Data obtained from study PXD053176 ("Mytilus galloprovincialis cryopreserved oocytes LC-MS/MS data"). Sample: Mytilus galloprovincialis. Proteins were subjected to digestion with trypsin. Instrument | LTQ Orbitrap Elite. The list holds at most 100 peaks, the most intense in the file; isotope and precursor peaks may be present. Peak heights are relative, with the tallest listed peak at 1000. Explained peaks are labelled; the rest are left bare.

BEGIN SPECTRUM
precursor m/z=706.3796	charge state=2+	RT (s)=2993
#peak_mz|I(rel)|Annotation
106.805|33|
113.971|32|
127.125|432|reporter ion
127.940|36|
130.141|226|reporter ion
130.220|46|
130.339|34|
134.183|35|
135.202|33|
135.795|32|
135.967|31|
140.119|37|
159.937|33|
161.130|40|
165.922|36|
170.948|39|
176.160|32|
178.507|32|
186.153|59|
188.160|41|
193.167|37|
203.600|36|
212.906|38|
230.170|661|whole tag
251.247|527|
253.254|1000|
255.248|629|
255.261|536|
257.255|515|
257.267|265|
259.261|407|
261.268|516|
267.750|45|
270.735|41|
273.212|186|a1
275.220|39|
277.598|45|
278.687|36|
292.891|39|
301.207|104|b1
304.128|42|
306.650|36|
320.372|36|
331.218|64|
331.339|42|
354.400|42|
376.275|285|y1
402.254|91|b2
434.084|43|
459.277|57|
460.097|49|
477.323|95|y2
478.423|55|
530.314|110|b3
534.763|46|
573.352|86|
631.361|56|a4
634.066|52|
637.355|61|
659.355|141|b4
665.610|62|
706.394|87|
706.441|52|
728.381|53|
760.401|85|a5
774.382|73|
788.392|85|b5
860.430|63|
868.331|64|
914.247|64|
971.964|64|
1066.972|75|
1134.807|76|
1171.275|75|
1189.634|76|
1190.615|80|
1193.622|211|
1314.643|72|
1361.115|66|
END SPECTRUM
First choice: (+229.16)-ATQEEM(+15.99)TK(+229.16) (high, 90%)
Modified residues: a TMT 6/10/11-plex tag on the N-terminus, oxidation on M6 and a TMT 6/10/11-plex tag on K8; Mass error: +1.1 ppm; Share of listed intensity explained: 26%; Backbone bonds with an ion: 7 of 7; Precursor neutral mass: 1410.745 Da; Order not fixed by the main ion series: none